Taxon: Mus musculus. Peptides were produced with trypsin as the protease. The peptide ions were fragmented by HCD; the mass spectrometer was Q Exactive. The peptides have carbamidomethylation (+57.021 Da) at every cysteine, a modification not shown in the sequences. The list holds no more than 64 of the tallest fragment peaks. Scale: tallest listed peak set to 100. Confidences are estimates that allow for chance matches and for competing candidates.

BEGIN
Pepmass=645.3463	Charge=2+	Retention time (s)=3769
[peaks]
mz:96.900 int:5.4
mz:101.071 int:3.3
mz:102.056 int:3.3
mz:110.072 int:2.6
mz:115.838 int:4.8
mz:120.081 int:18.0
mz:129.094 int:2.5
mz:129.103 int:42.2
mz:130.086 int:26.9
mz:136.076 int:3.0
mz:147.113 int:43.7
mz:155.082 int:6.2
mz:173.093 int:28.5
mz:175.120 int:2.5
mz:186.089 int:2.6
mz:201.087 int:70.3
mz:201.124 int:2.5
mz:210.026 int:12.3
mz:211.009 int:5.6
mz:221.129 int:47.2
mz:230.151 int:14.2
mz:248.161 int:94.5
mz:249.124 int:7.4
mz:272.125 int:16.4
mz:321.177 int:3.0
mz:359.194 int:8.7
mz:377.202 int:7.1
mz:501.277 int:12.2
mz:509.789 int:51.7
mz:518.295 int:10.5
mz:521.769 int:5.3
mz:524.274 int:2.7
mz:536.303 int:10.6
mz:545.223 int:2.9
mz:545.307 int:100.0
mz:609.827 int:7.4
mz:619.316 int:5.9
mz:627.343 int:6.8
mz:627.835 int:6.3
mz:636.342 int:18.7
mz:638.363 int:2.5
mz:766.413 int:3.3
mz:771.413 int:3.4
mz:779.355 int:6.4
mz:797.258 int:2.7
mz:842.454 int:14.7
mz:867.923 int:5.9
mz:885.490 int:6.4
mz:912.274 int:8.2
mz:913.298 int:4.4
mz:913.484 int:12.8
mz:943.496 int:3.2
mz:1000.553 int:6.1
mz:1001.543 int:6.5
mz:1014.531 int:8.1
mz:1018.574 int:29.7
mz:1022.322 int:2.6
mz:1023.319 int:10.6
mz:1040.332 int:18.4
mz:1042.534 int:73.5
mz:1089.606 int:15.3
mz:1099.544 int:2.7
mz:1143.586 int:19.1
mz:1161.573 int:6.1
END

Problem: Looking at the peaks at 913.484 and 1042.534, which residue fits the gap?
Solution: Taking the difference yields 129.050, in agreement with glutamate (E), residue mass 129.043.

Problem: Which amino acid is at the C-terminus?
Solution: Lysine [K].

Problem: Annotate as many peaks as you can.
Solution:
y1 +K 147.11
y2 +T 248.16
y3 +E 377.20
y4 +F 524.27
y8 1018.57
y8++ 509.79
y9 +A 1089.61
y9++ 545.31
y10++ +E 609.83
b2 +AE 201.09
b3 +A 272.13
b6 +PLR 638.36
b8 +QF 913.48
b9 +E 1042.53
b9++ 521.77
b10 +T 1143.59
y1-H2O 129.10
y1-NH3 130.09
y2-H2O 230.15
y3-H2O 359.19
y8-H2O 1000.55
y8-NH3 1001.54
y8-NH3++ 501.28
y9-H2O++ 536.30
a2 173.09
a8 885.49
prec-H2O++ 636.34
int(PLRQFE) 771.41
immonium Q 101.07
immonium E 102.06
immonium F 120.08

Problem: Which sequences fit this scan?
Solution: AEAPLRQFETK, 99%

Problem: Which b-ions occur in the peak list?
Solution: b2, b3, b6, b8, b9 and b10.

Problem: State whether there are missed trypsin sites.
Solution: 1, after R6.